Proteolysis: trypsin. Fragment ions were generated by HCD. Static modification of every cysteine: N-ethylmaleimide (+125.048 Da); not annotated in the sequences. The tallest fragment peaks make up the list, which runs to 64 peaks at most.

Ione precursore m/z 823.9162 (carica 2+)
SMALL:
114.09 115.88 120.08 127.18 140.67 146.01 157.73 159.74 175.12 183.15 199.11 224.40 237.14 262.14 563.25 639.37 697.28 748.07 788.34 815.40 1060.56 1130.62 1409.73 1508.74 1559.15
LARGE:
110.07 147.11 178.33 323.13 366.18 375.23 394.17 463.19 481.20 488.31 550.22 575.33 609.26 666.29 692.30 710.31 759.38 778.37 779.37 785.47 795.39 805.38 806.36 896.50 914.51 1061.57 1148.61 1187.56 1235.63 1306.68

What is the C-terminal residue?
K (lysine).

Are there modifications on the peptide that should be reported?
No modification to report.

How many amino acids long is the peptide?
Peptide length = 15 residues.

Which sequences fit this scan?
EPNASSFEPLSLLDK (high)

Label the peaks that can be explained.
- 147.11: y1
- 262.14: y2
- 375.23: y3
- 488.31: y4
- 575.33: y5
- 785.47: y7
- 914.51: y8
- 1061.57: y9
- 1148.61: y10
- 1235.63: y11
- 1306.68: y12
- 759.38: y14(2+)
- 896.50: y8-H2O
- 1130.62: y10-H2O
- 323.13: b3-H2O
- 394.17: b4-H2O
- 481.20: b5-H2O
- 199.11: a2
- 815.40: precursor-NH3(2+)
- 639.37: internal-PLSLLD
- 120.08: imm(F)